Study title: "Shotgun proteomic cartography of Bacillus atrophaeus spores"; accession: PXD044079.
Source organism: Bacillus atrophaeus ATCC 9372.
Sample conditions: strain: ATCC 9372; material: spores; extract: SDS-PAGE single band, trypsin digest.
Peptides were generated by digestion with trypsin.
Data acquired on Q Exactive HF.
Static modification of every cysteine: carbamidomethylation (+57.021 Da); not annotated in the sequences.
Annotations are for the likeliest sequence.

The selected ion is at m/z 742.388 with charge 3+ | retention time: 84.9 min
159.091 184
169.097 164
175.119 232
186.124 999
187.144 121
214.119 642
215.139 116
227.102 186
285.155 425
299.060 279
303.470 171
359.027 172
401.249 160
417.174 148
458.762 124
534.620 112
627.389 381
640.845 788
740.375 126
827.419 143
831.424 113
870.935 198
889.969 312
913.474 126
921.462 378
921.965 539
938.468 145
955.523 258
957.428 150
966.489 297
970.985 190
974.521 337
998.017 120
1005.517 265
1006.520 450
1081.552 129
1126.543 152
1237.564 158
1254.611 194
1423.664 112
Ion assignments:
- 827.419: y16^2
- 870.935: y17^2 +S
- 921.462: y18^2 +T
- 970.985: y19^2 +V
- 1006.520: y20^2 +A
- 214.119: b2 +NV
- 285.155: b3 +A
- 974.521: y20-CH4SO^2
- 998.017: y20-NH3^2
- 957.428: b10-NH3
- 1126.543: b12-H2O
- 938.468: b19-NH3^2
- 186.124: a2
- 921.965: y18^2 13C
Best candidate: NVAVTSTM[Oxidation]GPGIKVDASTFSVK
Reliability: uncertain, 60%
Alternatives: none close